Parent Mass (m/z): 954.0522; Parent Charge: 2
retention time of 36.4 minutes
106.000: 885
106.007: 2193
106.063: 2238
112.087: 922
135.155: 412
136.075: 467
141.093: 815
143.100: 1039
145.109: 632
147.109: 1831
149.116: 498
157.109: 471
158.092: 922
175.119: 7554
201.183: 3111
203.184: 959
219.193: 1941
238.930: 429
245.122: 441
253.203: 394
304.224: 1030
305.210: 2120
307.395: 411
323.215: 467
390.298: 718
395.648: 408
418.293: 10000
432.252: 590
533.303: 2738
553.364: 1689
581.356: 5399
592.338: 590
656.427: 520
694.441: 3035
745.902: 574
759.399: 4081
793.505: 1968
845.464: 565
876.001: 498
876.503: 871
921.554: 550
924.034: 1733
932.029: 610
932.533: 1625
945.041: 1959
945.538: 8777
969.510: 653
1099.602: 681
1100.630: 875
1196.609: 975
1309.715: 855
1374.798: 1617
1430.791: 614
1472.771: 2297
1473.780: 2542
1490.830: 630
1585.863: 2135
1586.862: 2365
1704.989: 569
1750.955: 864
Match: (+304.21)-LYIVQARPETVASR
ID confidence: 0.99
Modifications: an iTRAQ 8-plex tag on the N-terminus | Chemical formula: C78[13C]7H143N24[15N]O24 | Calculated mass: 1906.0943 Da | Precursor error: -2.3 ppm | Protein: Pyruvate, water dikinase (PCOR1329_LOCUS61244, A0ABN9VVF4) | Observed mass: 1906.090 Da | Order not shown by the fragments: A6-R7, P8-E9, V11-S13
Annotation: 112.087 R-NH3 immonium, 136.075 Y immonium, 157.109 y1-H2O, 158.092 y1-NH3, 175.119 y1, 245.122 y2-NH3, 305.210 cleaved tag, 390.298 a1, 418.293 b1, 432.252 y4, 533.303 y5, 553.364 a2, 581.356 b2, 694.441 b3, 759.399 y7, 793.505 b4, 921.554 b5, 945.041 precursor-H2O²⁺, 945.538 precursor-NH3²⁺, 969.510 y9-NH3, 1196.609 y11-NH3, 1309.715 y12-NH3, 1374.798 b9, 1472.771 y13-NH3, 1473.780 y13-NH3 iso1

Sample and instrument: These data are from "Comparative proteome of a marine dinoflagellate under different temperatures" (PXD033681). Source organism: Prorocentrum donghaiense. The proteins had been digested by trypsin. Instrument and fragmentation method: Q Exactive, HCD.